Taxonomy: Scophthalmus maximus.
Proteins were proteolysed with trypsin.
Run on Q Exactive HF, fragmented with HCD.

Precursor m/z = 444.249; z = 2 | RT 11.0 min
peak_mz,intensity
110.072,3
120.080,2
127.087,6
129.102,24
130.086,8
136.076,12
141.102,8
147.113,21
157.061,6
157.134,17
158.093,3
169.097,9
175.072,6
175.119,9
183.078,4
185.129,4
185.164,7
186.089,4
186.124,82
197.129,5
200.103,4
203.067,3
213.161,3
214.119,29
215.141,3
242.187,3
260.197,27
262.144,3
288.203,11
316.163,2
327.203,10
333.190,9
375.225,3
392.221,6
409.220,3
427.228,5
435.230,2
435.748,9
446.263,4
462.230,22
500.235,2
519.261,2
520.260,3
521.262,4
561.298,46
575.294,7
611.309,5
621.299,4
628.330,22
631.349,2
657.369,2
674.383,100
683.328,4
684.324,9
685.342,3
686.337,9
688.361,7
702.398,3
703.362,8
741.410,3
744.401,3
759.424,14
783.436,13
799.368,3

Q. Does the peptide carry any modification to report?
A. No, there is none to report.

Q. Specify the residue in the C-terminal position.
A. Arginine, R.

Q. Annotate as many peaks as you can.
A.
- y(1) +R, 175.119
- y(3) +SA, 333.190
- y(4) +E, 462.230
- y(5) +V, 561.298
- y(6) +L, 674.383
- b(2) +NV, 214.119
- b(3) +L, 327.203
- y(1)-NH3, 158.093
- y(3)-NH3, 316.163
- a(2), 186.124
- int(VL-CO), 185.164
- int(VL), 213.161

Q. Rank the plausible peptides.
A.
  NVLVESAR [0.98]

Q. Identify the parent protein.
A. Putative ES1 protein-like mitochondrial-like (F2P81_021396, A0A2U9CBJ5), residues 92 to 99; the same sequence is also encoded elsewhere (other genes: 1).